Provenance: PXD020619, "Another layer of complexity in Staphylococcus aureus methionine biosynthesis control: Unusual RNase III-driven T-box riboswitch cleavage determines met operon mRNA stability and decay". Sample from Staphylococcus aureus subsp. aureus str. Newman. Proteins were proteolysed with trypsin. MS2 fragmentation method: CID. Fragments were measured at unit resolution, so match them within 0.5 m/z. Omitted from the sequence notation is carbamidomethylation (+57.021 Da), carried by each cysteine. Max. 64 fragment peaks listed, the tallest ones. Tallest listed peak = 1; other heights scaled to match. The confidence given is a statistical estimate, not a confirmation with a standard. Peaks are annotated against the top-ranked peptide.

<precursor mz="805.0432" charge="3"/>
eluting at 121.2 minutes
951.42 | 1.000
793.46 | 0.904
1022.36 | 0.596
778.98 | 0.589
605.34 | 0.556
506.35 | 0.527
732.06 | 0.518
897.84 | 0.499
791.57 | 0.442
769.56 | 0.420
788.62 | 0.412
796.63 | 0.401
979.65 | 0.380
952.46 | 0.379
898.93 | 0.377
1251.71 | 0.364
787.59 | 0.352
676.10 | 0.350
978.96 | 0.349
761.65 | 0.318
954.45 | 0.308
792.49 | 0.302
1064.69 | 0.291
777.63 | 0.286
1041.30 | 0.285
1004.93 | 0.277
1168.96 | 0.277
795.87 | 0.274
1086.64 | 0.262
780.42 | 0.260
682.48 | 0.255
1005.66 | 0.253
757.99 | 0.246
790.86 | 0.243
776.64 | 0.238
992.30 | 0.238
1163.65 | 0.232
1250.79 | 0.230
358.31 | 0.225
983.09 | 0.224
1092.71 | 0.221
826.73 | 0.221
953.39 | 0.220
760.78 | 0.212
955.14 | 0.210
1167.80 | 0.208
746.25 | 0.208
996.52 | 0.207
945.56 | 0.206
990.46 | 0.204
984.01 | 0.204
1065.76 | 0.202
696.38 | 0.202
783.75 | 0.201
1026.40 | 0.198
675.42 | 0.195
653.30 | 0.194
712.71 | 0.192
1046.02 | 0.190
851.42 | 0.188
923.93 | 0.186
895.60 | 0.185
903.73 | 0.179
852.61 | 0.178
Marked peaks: y4 (506.35); y5 (605.34); y6 (791.57); y7 (951.42); y8 (1064.69); y9 (1250.79); y16++ (1022.36); y17++ (1086.64); y18+++ (757.99); b11 (1163.65); b12++ (675.42); b13++ (732.06); b16++ (954.45); b17++ (1004.93); b16-H2O++ (945.56); y7 isotope (952.46); y8 isotope (1065.76)
Possible identities: {"AAVEGDEAKEYWLCWVTTER": "90%"}
Modified residues: only the fixed ones; Formula: C107H157N27O35S; Monoisotopic mass: 2412.1056 Da; Explained intensity: 33%; Backbone bonds with an ion: 10 of 19; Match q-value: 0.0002; Source protein: Uncharacterized protein (NWMN_0576, A0A0H3K7A0); Location: 74-93; Protein's organism: Staphylococcus aureus; Observed mass: 2412.108 Da; Order not shown by the fragments: G5-Y11, T18-R20